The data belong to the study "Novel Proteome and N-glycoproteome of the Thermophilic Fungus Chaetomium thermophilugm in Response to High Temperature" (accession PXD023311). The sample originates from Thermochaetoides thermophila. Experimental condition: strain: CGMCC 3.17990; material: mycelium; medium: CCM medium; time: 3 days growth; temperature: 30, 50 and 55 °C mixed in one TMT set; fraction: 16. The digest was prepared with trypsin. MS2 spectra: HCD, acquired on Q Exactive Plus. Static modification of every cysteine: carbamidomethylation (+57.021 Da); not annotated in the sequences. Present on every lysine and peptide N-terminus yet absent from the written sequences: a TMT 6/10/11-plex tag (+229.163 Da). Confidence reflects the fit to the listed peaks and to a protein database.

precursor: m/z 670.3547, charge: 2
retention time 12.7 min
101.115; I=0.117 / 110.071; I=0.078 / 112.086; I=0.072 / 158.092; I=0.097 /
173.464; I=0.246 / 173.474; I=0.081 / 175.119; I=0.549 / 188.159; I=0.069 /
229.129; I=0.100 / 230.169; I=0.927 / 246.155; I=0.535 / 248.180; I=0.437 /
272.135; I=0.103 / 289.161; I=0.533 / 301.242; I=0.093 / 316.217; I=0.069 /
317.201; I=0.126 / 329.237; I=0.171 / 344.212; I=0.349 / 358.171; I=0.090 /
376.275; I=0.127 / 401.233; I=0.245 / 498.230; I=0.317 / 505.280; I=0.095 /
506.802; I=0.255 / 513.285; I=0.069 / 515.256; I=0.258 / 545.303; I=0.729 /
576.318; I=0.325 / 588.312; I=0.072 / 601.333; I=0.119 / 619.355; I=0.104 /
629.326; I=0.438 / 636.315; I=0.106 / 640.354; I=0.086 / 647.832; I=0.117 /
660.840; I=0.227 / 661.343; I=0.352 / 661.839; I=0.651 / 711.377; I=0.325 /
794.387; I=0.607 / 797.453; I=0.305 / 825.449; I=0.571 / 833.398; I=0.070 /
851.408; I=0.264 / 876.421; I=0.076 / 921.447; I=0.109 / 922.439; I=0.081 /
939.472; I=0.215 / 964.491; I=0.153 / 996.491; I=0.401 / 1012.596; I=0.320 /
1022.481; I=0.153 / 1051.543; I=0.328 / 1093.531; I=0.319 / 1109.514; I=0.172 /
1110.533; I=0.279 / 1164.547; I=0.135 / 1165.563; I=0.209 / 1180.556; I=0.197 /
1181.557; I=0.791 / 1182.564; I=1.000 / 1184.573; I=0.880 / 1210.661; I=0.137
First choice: NGPMPVPENR (99%)
Mods: only the fixed ones
Molecular formula: C54[13C]4H95N16[15N]O17S
Precursor mass error: +2.3 ppm
Cleavages seen: 6 of 9
Protein's organism: Chaetomium thermophilum
Residues the ladder does not order: P3-M4, P5-V6, P7-E8
Ions assigned:
175.119 → y(1)
289.161 → y(2)
515.256 → y(4)
711.377 → y(6)
939.472 → y(8)
996.491 → y(9)
344.212 → b(1)
401.233 → b(2)
629.326 → b(4)
825.449 → b(6)
1051.543 → b(8)
158.092 → y(1)-17
272.135 → y(2)-17
498.230 → y(4)-17
922.439 → y(8)-17
316.217 → a(1)
601.333 → a(4)
797.453 → a(6)
661.343 → precursor-18^2+
661.839 → precursor-17^2+
112.086 → imm. R-17
230.169 → whole tag